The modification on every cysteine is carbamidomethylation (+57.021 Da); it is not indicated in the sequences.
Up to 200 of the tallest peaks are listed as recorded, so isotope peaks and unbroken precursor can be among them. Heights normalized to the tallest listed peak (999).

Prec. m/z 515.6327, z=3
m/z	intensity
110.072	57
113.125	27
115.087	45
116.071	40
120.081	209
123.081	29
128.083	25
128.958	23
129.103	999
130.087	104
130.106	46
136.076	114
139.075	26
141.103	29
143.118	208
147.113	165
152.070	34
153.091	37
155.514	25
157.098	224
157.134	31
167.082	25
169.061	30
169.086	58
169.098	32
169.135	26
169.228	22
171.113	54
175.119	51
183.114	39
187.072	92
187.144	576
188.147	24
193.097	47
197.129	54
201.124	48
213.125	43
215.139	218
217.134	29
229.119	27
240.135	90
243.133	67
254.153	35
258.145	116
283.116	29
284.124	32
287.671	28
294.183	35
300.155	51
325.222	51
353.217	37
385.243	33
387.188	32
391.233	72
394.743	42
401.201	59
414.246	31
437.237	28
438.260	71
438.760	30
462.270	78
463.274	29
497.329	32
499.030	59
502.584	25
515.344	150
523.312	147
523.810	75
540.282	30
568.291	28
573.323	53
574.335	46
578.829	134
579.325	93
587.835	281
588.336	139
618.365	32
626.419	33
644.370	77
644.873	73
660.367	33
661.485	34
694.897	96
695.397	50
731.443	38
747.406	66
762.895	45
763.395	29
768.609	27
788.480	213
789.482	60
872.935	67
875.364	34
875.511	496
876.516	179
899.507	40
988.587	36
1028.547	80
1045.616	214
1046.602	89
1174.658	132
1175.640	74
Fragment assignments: 129.103 a2; 187.144 internal TL-CO; 875.511 y8; 587.835 y11^2+; 157.098 b2; 215.139 internal TL; 1045.616 y10; 788.480 y7; 120.081 imm. F; 143.118 internal GI-CO; 876.516 y8 M+1; 147.113 y1; 523.312 y10^2+; 588.336 y11^2+ M+1; 578.829 y11-H2O^2+; 1174.658 y11; 258.145 b3; 130.087 y1-NH3; 694.897 y13^2+; 187.072 internal EG; 240.135 b3-H2O; 462.270 y4; 644.370 y12^2+; 523.810 y10^2+ M+1; 644.873 y12^2+ M+1; 438.260 y8^2+; 243.133 internal LE; 789.482 y7 M+1; 401.201 internal TLEG; 171.113 internal GI; 197.129 internal TL-H2O; 300.155 internal LEG; 695.397 y13^2+ M+1; 201.124 internal VT; 130.106 a2 M+1; 394.743 y7^2+; 183.114 y3^2+; 353.217 b4-H2O; 988.587 y9; 294.183 y2; 618.365 y5; 387.188 internal EGIS; 169.098 internal PA; 414.246 internal SGLR; 438.760 y8^2+ M+1; 169.061 internal EG-H2O; 141.103 internal PA-CO; 463.274 y4 M+1; 188.147 internal TL-CO M+1
Candidates, best first:
* GVTLEGISGLRPAFK [almost certain]
Explained intensity: 73% | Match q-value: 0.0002 | Protein: Acetyl-CoA acetyltransferase (HMP0721_1667, E6MHW2) | Position in protein: 228-242 | Taxon: Pseudoramibacter alactolyticus

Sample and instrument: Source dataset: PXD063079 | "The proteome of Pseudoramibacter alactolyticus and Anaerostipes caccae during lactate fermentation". Organisms in this study: Anaerostipes caccae and Pseudoramibacter alactolyticus. Conditions of this sample: material: cells; time: mid-exponential phase. Protease for the digest: trypsin. MS2 spectra: HCD, acquired on Q Exactive.